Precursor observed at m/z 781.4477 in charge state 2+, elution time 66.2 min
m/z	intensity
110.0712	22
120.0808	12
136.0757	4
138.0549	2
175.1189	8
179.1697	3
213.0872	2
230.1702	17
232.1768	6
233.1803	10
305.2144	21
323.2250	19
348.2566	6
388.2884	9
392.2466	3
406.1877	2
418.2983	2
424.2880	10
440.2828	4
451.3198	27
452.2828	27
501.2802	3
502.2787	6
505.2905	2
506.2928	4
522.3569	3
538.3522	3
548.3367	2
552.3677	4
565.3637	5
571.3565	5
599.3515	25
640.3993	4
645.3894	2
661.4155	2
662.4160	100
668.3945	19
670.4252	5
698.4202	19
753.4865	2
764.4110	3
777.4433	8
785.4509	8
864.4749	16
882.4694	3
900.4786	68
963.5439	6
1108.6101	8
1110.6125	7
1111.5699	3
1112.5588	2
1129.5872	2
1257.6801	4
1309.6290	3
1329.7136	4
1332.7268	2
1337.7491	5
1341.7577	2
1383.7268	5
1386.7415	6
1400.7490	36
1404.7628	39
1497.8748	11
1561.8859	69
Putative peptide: [TMTpro]-FFVSDPNK[TMTpro]
Assignment confidence: 99%
Chemical formula: C61[13C]14H114N12[15N]4O19 | Theoretical neutral mass: 1560.8797 Da | Cleavages seen: 7 of 7 | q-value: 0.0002 | Source protein: Tyrosine-protein phosphatase non-receptor type (Ptpn4, G3V6B9) | Location: 116-123 | Observed mass: 1560.881 Da
Matched peaks: 662.4160 is y3 | 1561.8859 is precursor | 900.4786 is b5 | 452.2828 is b1 | 451.3198 is y1 | 599.3515 is b2 | 305.2144 is intact tag | 698.4202 is b3 | 864.4749 is y5 | 120.0808 is immonium F | 424.2880 is a1 | 777.4433 is y4 | 785.4509 is b4 | 1110.6125 is y7 | 963.5439 is y6 | 565.3637 is y2 | 670.4252 is a3 | 571.3565 is a2 | 882.4694 is b5-18 | 1111.5699 is b7 | 645.3894 is y3-17 | 213.0872 is internal DP | 548.3367 is y2-17

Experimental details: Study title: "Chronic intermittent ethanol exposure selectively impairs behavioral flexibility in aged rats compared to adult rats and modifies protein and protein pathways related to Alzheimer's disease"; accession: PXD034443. Sample species: Rattus norvegicus. Proteins were digested with trypsin. Spectra from Q Exactive HF.